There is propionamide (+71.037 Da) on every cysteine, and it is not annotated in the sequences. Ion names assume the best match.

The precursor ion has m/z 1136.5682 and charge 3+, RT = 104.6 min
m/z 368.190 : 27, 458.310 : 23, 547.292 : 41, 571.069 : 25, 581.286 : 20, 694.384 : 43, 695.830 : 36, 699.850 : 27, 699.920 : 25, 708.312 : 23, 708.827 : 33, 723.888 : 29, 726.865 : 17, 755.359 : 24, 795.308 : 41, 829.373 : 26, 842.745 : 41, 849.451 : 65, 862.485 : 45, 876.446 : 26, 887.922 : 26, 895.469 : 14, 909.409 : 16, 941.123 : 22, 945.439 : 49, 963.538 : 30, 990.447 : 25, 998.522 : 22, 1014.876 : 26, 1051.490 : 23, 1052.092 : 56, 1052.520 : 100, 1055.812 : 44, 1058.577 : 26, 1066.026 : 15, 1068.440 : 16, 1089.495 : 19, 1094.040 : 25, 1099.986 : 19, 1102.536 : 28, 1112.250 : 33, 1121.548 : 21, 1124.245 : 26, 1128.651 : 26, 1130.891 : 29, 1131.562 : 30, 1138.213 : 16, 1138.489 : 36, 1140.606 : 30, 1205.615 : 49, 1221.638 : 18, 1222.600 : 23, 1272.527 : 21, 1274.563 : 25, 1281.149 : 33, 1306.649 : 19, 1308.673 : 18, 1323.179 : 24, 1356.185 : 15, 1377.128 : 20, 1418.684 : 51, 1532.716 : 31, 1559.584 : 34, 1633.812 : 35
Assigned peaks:
458.310 y4
849.451 y7 +FED
1205.615 y11
1306.649 y12 +T
1633.812 y15 +DLV
708.312 b12++
887.922 b15++ +LVF
945.439 b16++ +D
1131.562 y10-NH3
1121.548 b20-H2O++
1130.891 p-NH3+++
Matches:
1. LHDSISEEGFHYLVFDLVTGGELFEDIVAR (60%)
Observed mass: 3406.683 Da

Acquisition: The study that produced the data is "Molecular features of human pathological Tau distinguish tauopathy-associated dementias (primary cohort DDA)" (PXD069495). Sampled organism(s): Homo sapiens. Experimental condition: material: cerebral cortex; clinical group: Alzheimer disease; extract: sarkosyl-insoluble fraction. The proteins underwent trypsin digestion. Acquired on timsTOF Pro.